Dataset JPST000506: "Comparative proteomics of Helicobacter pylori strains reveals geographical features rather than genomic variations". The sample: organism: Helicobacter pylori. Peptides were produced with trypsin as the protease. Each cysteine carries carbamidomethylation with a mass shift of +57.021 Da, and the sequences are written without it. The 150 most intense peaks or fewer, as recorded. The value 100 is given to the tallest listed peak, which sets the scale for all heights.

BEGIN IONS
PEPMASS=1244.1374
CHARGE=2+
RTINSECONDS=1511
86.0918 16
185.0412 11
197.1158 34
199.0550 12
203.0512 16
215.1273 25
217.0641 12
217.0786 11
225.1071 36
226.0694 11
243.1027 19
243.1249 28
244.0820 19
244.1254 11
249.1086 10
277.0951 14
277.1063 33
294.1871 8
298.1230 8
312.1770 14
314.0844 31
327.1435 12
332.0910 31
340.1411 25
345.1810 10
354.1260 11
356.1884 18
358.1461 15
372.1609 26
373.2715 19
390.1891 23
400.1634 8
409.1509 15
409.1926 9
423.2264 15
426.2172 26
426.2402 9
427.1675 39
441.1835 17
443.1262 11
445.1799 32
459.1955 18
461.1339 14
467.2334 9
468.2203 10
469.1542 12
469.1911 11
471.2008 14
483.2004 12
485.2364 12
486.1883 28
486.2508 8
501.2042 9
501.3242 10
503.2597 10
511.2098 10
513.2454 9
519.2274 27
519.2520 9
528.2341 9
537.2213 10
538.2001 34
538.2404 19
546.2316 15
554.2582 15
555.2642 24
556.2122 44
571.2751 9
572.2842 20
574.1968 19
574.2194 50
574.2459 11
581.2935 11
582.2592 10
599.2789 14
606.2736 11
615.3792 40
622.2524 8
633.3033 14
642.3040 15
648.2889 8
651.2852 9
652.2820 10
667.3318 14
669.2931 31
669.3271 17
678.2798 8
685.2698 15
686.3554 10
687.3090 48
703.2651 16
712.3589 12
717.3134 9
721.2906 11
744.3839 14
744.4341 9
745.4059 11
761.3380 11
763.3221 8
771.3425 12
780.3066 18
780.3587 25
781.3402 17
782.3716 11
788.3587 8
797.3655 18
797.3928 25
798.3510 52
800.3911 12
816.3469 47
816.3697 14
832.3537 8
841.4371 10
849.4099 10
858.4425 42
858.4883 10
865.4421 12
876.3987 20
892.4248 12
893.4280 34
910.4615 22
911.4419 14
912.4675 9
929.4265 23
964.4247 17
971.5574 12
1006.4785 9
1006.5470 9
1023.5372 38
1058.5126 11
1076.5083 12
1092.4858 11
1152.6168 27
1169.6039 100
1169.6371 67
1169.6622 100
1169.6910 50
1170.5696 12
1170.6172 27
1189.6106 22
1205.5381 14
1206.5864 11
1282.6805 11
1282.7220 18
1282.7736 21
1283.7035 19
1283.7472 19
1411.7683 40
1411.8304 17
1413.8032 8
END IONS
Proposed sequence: EIDSEIELFEIPTINENQIIK, probability 90%
Elemental formula: C111H179N25O39
Calculated monoisotopic mass: 2486.2792 Da
Share of listed intensity explained: 19%
Bonds covered: 10 of 20
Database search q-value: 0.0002
Protein: DEAD-box ATP-dependent RNA helicase RhpA (rhpA, O25029)
Residues: 375-395
Neutral mass: 2486.260 Da
Stretches of unproven order: E1-I6, P12-T13, I14-N15, N17-Q18, I19-K21
Annotated peaks:
y3 373.2715
b5-H2O 556.2122
y5 615.3792
b6-H2O 669.2931
b6 687.3090
y6 744.4341
a7 788.3587
b7-H2O 798.3510
b7 816.3697
y7-NH3 841.4371
b8-H2O 911.4419
b8 929.4265
y8 971.5574
b9-H2O 1058.5126
b9 1076.5083
y10-NH3 1152.6168
y10 1169.6622
b10 1205.5381
y11 1282.7220
y12 1411.7683